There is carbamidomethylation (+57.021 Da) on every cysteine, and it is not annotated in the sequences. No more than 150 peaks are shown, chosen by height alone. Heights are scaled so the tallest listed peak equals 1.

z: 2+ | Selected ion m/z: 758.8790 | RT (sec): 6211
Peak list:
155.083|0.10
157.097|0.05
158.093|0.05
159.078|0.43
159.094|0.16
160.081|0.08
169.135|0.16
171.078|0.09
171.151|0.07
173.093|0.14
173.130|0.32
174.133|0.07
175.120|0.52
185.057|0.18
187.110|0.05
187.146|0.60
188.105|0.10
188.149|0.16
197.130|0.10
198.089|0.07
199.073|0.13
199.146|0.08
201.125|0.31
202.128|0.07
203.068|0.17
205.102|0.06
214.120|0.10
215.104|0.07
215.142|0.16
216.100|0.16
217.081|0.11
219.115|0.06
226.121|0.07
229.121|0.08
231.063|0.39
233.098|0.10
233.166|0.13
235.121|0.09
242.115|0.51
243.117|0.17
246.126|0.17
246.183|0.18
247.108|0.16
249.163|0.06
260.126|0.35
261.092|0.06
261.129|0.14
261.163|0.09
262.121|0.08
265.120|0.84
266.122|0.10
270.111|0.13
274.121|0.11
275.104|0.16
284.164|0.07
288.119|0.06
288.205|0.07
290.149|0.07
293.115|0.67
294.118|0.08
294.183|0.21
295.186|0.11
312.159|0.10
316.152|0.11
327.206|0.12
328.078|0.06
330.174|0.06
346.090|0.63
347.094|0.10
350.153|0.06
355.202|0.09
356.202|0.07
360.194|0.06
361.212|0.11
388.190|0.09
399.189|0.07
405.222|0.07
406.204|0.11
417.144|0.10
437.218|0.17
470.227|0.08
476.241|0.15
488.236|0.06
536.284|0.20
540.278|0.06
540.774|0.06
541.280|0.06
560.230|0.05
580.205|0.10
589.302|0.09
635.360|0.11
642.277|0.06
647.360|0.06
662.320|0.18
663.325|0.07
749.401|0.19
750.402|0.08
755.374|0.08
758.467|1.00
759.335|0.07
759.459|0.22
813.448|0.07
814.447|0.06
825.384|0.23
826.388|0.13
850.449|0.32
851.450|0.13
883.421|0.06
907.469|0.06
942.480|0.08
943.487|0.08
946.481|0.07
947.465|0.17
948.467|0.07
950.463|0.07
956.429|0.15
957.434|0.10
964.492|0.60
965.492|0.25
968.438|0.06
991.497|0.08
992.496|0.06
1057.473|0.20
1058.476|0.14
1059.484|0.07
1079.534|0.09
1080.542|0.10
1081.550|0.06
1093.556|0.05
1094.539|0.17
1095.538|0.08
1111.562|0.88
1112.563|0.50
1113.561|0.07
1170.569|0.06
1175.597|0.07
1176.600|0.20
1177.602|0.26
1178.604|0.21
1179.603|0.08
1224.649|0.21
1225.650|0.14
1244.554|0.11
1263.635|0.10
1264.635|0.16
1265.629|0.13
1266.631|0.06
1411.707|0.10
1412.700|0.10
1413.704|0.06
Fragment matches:
y1: 175.120
y2: 290.149
y3: 437.218
y4: 536.284
y5: 635.360
y6: 749.401
y7: 850.449
y8: 964.492
y9: 1111.562
y10: 1224.649
b2: 293.115
b3: 406.204
b9: 1080.542
y1-NH3: 158.093
y8-H2O: 946.481
y8-NH3: 947.465
y9-H2O: 1093.556
y9-NH3: 1094.539
b2-H2O: 275.104
b3-H2O: 388.190
a2: 265.120
a2 M+1: 266.122
b2 M+1: 294.118
y6 M+1: 750.402
y7 M+1: 851.450
y8-NH3 M+1: 948.467
y8 M+1: 965.492
b9 M+1: 1081.550
y9-NH3 M+1: 1095.538
y9 M+1: 1112.563
y9 M+2: 1113.561
y10 M+1: 1225.650
Top hit: EYIFNTNVVFDR, very high, 99%
Modified residues: none
Chemical formula: C70H101N17O21
Calculated mass: 1515.7358 Da
Precursor error: +5.0 ppm
Share of listed intensity explained: 32%
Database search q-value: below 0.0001
Observed mass: 1515.743 Da
Order not fixed by the main ion series: E1-Y2

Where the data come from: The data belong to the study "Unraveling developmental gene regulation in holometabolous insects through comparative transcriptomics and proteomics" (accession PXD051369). In terms of species, the sample is from Bombyx mori. The sample: material: whole animal; time: egg, freshly laid (white); stage: egg. Protein cleavage by trypsin. Fragment spectra were generated by HCD and measured on Orbitrap Exploris 480.